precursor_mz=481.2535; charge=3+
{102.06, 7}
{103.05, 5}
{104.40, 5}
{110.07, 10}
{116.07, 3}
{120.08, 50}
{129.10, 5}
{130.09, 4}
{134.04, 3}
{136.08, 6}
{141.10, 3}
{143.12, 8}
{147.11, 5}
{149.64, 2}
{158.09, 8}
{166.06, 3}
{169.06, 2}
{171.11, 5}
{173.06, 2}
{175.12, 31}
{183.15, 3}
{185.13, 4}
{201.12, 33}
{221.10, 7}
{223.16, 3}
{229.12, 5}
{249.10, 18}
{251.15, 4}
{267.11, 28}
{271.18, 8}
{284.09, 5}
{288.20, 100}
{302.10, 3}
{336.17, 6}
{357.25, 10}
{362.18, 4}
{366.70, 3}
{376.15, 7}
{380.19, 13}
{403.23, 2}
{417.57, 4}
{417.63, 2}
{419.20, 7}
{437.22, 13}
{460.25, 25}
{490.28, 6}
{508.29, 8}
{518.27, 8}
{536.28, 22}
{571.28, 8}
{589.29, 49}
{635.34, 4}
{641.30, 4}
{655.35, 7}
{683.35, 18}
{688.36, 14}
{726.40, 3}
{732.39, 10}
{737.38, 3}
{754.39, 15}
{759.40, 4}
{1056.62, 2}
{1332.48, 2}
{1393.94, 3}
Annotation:
mz,ion
175.12,y(1) +R
288.20,y(2) +L
403.23,y(3) +D
460.25,y(4) +G
589.29,y(5) +E
688.36,y(6) +V
759.40,y(7) +A
267.11,b(2) +EH
380.19,b(3) +I
437.22,b(4) +G
536.28,b(5) +V
683.35,b(6) +F
754.39,b(7) +A
158.09,y(1)-17
271.18,y(2)-17
571.28,y(5)-18
249.10,b(2)-18
362.18,b(3)-18
419.20,b(4)-18
518.27,b(5)-18
102.06,a(1)
508.29,a(5)
143.12,int. IG-28
171.11,int. IG
173.06,int. GD
201.12,int. VE-28
223.16,int. HI-28
229.12,int. VE
251.15,int. HI
284.09,int. EGD-18
302.10,int. EGD
110.07,H immonium
120.08,F immonium
Best candidate: EHIGVFAVEGDLR - secure
Theoretical neutral mass: 1440.7361 Da
Precursor error: +1.8 ppm
Bond coverage: 11 of 12
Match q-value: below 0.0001
Organism: Bordetella bronchiseptica
Stretches of unproven order: E1-H2

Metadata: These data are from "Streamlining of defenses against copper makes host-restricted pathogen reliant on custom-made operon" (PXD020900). The biological material was derived from Bordetella bronchiseptica. Recorded for this sample: material: cells; medium: Stainer-Scholte medium. enzyme=trypsin. The instrument was Q Exactive.